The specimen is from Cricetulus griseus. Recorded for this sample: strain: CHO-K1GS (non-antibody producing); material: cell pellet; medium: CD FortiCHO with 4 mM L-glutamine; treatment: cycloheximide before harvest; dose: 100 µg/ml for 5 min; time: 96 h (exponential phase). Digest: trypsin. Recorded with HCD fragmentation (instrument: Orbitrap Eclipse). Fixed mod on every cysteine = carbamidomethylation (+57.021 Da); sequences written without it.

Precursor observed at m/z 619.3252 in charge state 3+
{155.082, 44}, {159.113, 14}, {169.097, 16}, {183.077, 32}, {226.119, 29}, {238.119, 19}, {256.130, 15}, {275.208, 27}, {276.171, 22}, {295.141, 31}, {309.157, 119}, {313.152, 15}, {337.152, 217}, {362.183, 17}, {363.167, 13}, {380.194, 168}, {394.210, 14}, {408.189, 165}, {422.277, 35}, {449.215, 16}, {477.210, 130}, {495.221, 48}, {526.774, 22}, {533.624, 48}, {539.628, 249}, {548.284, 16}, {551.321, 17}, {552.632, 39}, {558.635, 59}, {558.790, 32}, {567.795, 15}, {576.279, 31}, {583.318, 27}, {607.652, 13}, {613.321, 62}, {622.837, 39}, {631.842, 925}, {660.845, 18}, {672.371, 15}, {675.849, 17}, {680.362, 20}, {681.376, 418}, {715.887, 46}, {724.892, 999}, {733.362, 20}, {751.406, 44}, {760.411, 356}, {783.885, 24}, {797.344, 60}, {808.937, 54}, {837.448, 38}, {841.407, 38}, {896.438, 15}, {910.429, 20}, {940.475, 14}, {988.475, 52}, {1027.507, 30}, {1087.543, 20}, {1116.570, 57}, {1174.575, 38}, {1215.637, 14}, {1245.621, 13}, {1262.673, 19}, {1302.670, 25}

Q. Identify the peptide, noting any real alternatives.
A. [-17.0265]-QAGPASVPLRSEEEFKK
Confidence in the match: confident

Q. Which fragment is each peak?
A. 155.082 [a2], 169.097 [internal-PA], 183.077 [b2], 226.119 [internal-AGP], 238.119 [internal-PAS-H2O], 256.130 [internal-PAS], 275.208 [y2], 276.171 [internal-FK], 309.157 [a4], 313.152 [internal-GPAS], 337.152 [b4], 380.194 [a5], 408.189 [b5], 422.277 [y3], 477.210 [b6-H2O], 495.221 [b6], 526.774 [y8^2], 539.628 [y14^3], 551.321 [y4], 558.635 [y15^3], 576.279 [b7-H2O], 583.318 [y9^2], 613.321 [prec-H2O^3], 622.837 [y10-H2O^2], 631.842 [y10^2], 672.371 [y11-H2O^2], 680.362 [y5], 681.376 [y11^2], 715.887 [y12-H2O^2], 724.892 [y12^2], 751.406 [y13-H2O^2], 760.411 [y13^2], 808.937 [y14^2], 837.448 [y15^2], 896.438 [y7], 1262.673 [y10]